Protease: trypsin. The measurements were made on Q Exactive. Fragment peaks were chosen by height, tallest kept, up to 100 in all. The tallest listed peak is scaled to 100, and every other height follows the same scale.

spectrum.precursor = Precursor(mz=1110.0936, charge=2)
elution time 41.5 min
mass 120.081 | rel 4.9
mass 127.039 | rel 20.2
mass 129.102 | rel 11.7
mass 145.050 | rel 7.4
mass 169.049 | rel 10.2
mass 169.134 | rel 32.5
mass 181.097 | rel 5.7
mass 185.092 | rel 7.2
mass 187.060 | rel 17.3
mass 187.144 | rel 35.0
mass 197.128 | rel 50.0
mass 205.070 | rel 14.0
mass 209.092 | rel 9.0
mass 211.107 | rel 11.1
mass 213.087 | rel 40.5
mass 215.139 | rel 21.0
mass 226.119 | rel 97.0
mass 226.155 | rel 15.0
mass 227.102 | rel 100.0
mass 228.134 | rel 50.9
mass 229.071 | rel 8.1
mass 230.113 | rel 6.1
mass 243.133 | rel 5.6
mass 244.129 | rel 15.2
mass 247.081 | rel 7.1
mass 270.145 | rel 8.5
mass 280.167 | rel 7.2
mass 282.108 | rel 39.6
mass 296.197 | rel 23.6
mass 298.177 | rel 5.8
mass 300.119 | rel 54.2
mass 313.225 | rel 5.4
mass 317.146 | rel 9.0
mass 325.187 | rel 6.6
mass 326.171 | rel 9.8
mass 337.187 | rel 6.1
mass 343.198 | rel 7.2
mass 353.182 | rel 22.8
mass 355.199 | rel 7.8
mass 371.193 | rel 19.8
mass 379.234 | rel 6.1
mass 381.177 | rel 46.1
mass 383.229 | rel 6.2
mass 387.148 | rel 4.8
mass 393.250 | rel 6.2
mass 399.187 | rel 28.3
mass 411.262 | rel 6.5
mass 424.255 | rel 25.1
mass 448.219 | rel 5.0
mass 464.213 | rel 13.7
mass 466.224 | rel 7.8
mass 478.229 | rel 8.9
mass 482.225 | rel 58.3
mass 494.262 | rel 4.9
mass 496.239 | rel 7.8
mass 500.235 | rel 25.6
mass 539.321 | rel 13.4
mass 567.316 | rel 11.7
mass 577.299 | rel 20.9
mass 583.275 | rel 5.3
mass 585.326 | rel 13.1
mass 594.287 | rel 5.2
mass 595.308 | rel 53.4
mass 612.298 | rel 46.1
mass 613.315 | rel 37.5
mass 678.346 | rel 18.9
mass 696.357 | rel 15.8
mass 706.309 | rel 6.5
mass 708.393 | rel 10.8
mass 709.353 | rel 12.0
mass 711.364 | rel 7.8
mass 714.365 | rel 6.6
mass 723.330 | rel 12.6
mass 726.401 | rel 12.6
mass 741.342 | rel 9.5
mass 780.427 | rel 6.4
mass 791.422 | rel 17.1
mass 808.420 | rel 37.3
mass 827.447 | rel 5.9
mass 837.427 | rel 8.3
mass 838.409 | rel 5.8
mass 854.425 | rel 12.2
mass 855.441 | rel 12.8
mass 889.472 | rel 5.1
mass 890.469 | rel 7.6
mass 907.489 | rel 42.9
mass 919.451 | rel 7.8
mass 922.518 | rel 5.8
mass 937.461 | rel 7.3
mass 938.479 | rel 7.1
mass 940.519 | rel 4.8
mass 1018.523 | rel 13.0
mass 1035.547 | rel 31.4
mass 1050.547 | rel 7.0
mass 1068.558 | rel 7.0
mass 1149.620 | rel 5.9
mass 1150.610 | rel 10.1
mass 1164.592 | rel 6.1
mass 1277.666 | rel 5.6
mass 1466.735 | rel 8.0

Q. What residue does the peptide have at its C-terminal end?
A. Residue: proline (P).

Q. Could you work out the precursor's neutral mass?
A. Mass (neutral) 2218.173 Da, computed as (m/z − 1.00728) × 2.

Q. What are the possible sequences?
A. TLPDSVTIIEPKEEQPVVQP
ID confidence: high, 99%
Runners-up: -

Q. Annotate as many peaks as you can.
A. 187.144 -> a2, 197.128 -> b2-H2O, 215.139 -> b2, 226.119 -> y2-H2O, 227.102 -> y2-NH3, 244.129 -> y2, 282.108 -> internal PDS-H2O, 296.197 -> internal PVV, 300.119 -> internal PDS, 325.187 -> y3-H2O, 326.171 -> y3-NH3, 337.187 -> internal EPK-H2O, 343.198 -> y3, 355.199 -> internal EPK, 387.148 -> internal EEQ, 399.187 -> internal PDSV, 424.255 -> y4-H2O, 496.239 -> b5-H2O, 500.235 -> internal PDSVT, 539.321 -> y5, 585.326 -> a6, 595.308 -> b6-H2O, 612.298 -> internal PKEEQ, 613.315 -> b6, 696.357 -> b7-H2O, 709.353 -> internal PKEEQP, 714.365 -> b7, 827.447 -> b8, 889.472 -> b16^2, 922.518 -> b9-H2O, 940.519 -> b9, 1035.547 -> y9-H2O, 1050.547 -> y19-H2O^2, 1150.610 -> y10

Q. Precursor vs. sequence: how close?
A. Calculation gives m/z 1110.0939, hence an error of -0.3 ppm.

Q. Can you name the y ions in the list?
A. y2, y3, y5 and y10.